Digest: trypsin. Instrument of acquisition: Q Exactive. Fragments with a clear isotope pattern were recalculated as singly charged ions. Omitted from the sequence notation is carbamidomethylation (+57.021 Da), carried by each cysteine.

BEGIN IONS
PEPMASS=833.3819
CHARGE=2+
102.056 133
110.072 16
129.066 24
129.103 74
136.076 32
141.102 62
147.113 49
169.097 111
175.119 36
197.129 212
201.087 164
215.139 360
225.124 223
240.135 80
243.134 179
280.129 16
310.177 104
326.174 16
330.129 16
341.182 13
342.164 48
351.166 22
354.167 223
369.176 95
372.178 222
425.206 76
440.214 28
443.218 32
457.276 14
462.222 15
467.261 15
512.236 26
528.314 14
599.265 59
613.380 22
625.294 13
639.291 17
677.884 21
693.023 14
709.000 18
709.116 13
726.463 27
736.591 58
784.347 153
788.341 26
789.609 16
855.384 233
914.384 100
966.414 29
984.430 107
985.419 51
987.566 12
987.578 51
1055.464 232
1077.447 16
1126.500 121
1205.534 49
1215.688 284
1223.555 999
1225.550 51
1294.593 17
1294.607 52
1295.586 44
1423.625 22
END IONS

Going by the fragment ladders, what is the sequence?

Precursor at m/z 833.3819 and 2+, hence neutral mass 1664.749 Da.

Starting from water plus a proton (19.018), the y series reads from the C-terminus:
y1 147.113: +128.095 = K
y2 310.177: +163.064 = Y
y3 425.206: +115.029 = D
y4 512.236: +87.030 = S
y5 599.265: +87.029 = S
y7 784.347: +185.082 = possibly A + N, or G + Q (order not shown)
y8 855.384: +71.037 = A
y9 984.430: +129.046 = E
y10 1055.464: +71.034 = A
y11 1126.500: +71.036 = A
y12 1223.555: +97.055 = P
y13 1294.593: +71.038 = A
y14 1423.625: +129.032 = E
Subtracting the last y ion from MH+: 242.13 = possibly E + L/I, or K + N (order not shown)

b fragments, read from the N-terminus, starting with one proton (1.007):
b2 243.134: +242.127 = possibly E + L/I, or K + N (order not shown)
b3 372.178: +129.044 = E
b4 443.218: +71.040 = A

Result: [242.127]EAPAAEA[185.082]SSDYK, incomplete where a mass is shown.

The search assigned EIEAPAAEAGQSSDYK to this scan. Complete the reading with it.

EI weighs 242.127, for the gap of 242.127.
GQ weighs 185.080, for the gap of 185.082.
Its calculated mass is 1664.753 Da, and the precursor gives 1664.749.

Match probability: 0.99
Fragment assignments:
1223.555	y12
215.139	a2
855.384	y8
1055.464	y10
354.167	b3-H2O
225.124	b2-H2O
372.178	b3
243.134	b2
201.087	int(EA)
784.347	y7
102.056	a1
1126.500	y11
169.097	int(AP)
984.430	y9
310.177	y2
369.176	int(EAPA)
240.135	int(APA)
425.206	y3
129.103	y1-H2O
141.102	int(AP-CO)
599.265	y5
1205.534	y12-H2O
147.113	y1
443.218	b4
136.076	Y immonium
966.414	y9-H2O
440.214	int(PAAEA)
512.236	y4
129.066	int(AG)
1423.625	y14
639.291	y13-NH3(2+)
1294.593	y13